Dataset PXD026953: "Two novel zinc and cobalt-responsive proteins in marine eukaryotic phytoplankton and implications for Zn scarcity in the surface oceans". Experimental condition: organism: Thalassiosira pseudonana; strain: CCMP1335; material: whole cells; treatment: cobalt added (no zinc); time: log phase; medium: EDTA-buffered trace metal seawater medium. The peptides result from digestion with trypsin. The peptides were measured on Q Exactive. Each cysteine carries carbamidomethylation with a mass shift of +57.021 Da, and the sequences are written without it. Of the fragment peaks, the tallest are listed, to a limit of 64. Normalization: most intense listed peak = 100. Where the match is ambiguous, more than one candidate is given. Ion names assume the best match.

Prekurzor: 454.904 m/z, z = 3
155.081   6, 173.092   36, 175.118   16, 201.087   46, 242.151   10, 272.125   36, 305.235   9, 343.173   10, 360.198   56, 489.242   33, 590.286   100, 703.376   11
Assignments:
- y1, 175.12
- y3, 360.20
- y4, 489.24
- y5, 590.29
- y6, 703.38
- b2, 201.09
- b3, 272.13
- y3-NH3, 343.17
- a2, 173.09
- LQ internal, 242.15
Candidates, best first:
* AEALQFLTEGQR: 0.99
Modified residues: none
Theoretical neutral mass: 1361.6939 Da
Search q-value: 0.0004
Protein match: Uncharacterized protein (THAPSDRAFT_23205, B8C429)
Residues: 409-420
Neutral mass: 1361.690 Da